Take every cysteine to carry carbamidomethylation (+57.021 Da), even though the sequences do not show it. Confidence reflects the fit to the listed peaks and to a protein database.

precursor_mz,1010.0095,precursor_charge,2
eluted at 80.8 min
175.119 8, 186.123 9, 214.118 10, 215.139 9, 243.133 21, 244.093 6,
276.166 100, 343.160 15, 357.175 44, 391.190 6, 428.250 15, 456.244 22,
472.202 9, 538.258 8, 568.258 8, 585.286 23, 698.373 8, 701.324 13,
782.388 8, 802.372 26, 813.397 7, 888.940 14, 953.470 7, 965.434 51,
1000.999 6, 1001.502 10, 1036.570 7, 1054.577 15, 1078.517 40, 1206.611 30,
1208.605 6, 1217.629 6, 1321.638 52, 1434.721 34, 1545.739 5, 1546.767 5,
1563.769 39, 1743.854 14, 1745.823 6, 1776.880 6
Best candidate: IENVEIDKLYTYFDTR
Posterior probability: 0.99
Monoisotopic mass: 2017.9997 Da | Mass error: +2.4 ppm | Matched intensity: 97% | Protein match: Uncharacterized protein (A0A7M7TCF4) | Protein positions: 471-486 | Precursor neutral mass: 2018.004 Da | Order taken from the database: none
What each peak is:
- 175.119: y1
- 276.166: y2
- 391.190: y3
- 538.258: y4
- 701.324: y5
- 802.372: y6
- 965.434: y7
- 1078.517: y8
- 1206.611: y9
- 1321.638: y10
- 1434.721: y11
- 1563.769: y12
- 782.388: y12^2+
- 1776.880: y14
- 888.940: y14^2+
- 953.470: y15^2+
- 243.133: b2
- 357.175: b3
- 456.244: b4
- 585.286: b5
- 698.373: b6
- 813.397: b7
- 1054.577: b9
- 1217.629: b10
- 1743.854: b14
- 568.258: b5-NH3
- 1036.570: b9-H2O
- 215.139: a2
- 428.250: a4
- 1000.999: prec-H2O^2+
- 186.123: internal NV-CO
- 214.118: internal NV
- 244.093: internal EN
- 343.160: internal ENV
- 472.202: internal ENVE
- 1001.502: prec-H2O^2+ iso1

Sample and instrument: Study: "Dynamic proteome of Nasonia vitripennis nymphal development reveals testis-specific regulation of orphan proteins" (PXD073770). Organism(s): Nasonia vitripennis. The proteins had been digested by trypsin. Source instrument: Q Exactive HF.